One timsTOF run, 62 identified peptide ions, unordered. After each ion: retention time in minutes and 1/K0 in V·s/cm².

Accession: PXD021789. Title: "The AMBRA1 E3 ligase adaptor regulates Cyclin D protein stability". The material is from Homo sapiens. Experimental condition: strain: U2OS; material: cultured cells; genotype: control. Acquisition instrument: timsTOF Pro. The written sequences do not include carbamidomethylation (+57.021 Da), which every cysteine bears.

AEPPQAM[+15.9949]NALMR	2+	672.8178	11.9	0.976
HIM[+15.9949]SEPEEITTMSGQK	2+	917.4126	12.3	1.117
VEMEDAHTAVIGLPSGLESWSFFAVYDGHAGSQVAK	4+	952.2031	34.4	1.196
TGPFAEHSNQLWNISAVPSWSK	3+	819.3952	26.9	0.937
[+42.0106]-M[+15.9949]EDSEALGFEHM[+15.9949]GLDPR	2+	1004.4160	20.0	1.214
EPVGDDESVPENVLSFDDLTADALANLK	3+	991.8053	37.6	1.164
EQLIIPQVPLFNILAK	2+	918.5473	39.7	1.157
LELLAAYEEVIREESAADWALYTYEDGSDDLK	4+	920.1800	39.9	1.119
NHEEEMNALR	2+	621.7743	6.4	0.942
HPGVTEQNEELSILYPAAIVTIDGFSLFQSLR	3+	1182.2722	46.1	1.172
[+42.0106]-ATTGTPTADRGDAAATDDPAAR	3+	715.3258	10.6	0.973
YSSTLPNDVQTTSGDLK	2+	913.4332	15.9	1.130
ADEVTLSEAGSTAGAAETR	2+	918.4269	13.9	1.112
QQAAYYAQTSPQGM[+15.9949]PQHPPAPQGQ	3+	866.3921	13.0	0.985
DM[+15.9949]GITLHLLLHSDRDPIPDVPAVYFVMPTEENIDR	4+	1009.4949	35.9	1.025
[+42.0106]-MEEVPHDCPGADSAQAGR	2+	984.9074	14.0	1.125
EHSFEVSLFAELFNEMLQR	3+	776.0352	42.4	0.930
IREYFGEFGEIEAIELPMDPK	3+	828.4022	31.6	0.991
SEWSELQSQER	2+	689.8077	13.9	0.964
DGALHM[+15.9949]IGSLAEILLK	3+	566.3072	34.3	0.856
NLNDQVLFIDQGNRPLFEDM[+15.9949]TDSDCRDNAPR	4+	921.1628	24.6	1.016
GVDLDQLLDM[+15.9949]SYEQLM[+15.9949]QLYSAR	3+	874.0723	41.4	0.988
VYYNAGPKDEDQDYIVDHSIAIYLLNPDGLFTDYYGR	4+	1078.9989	37.9	1.006
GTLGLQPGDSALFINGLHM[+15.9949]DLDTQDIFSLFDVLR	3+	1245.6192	44.7	1.180
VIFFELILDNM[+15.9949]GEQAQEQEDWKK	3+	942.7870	33.0	1.145
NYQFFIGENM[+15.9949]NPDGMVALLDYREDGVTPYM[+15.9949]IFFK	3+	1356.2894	39.0	1.213
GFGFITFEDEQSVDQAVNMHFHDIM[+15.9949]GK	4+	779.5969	30.4	0.988
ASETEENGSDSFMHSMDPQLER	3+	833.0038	18.9	0.954
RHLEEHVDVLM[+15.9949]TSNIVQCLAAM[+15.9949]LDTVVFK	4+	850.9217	38.4	0.930
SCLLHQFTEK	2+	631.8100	13.9	0.946
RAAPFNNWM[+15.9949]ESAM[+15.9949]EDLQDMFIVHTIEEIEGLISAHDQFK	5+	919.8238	46.8	1.067
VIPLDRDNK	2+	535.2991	6.8	0.883
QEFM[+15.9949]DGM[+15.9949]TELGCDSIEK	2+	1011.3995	15.8	1.153
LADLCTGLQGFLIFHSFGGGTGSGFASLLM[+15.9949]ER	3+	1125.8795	40.0	1.135
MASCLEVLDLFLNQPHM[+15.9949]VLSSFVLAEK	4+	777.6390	42.6	1.015
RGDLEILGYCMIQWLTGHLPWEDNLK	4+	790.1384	46.1	0.953
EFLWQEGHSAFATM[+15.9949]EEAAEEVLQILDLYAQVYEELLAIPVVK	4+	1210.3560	47.1	1.230
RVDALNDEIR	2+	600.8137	10.1	0.926
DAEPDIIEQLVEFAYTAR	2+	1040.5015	43.7	1.209
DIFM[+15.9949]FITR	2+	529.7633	27.3	0.859
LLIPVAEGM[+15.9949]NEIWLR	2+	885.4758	30.4	1.128
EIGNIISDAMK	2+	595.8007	21.1	0.926
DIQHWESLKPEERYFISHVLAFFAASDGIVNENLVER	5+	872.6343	41.8	0.958
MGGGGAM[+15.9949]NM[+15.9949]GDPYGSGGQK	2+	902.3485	6.1	1.061
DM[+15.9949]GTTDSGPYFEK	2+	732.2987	11.2	0.992
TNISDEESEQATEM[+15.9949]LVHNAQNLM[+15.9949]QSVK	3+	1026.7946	24.7	1.073
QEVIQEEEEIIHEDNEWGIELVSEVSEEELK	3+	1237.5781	38.2	1.166
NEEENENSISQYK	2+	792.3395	8.7	1.018
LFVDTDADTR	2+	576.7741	13.3	0.899
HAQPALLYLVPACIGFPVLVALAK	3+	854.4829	43.3	1.001
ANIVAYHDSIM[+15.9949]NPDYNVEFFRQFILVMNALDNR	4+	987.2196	41.2	1.127
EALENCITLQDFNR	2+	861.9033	22.0	1.092
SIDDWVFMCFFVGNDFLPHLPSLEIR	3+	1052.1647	46.6	1.057
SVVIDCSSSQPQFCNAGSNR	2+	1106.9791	15.5	1.202
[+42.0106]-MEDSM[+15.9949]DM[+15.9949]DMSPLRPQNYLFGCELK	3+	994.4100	29.8	1.045
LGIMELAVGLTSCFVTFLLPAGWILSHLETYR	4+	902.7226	47.3	1.139
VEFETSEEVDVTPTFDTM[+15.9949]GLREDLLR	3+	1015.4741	28.4	1.081
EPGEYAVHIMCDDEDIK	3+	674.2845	19.2	0.885
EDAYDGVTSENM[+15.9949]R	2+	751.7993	8.0	0.978
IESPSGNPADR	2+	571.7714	4.9	0.878
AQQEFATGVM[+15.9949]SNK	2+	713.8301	8.3	0.997
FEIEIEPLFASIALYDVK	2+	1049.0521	41.8	1.217